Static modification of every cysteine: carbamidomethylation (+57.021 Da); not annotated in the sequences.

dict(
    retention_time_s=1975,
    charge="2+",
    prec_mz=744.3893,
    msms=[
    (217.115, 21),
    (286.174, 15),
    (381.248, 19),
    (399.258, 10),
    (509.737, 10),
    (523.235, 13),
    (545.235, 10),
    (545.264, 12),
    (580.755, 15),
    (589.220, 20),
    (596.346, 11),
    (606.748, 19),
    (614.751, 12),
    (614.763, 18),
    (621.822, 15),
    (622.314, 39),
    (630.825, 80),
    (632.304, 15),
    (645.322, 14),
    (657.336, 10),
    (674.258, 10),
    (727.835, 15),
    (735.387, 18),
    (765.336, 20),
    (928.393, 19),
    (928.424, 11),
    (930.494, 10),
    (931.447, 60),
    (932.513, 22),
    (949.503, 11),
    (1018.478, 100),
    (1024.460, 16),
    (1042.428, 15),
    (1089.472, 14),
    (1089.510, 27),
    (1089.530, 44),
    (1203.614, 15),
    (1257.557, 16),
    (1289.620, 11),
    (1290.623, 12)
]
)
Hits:
  VVSIASGELNDNAAK (prob. 90%)
PTMs: none
Monoisotopic mass: 1486.7627 Da
Error: +0.9 ppm
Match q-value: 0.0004
Taxon: Candidatus Lokiarchaeum
Order not fixed by the main ion series: G7-L9, N10-K15
Labelled peaks: 632.304 (y6), 931.447 (y9), 1018.478 (y10), 509.737 (y10^2), 1089.510 (y11), 545.264 (y11^2), 1289.620 (y13), 645.322 (y13^2), 286.174 (b3), 399.258 (b4), 381.248 (b4-H2O), 596.346 (b7-H2O), 735.387 (precursor-H2O^2), 1290.623 (y13 iso1)

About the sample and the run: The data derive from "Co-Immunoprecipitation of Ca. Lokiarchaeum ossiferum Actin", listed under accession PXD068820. Sample source (organism): Candidatus Lokiarchaeum ossiferum. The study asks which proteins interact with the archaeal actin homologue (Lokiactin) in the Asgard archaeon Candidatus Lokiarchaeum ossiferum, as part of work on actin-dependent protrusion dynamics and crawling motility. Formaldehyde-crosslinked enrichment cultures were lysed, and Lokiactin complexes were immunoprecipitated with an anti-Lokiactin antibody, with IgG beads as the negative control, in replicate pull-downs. Sample details: material: formaldehyde-crosslinked cell lysate; treatment: anti-Lokiactin antibody pull-down; extract: immunoprecipitation, on-bead digest. Digest: trypsin. The mass spectrometer used for acquisition was timsTOF HT.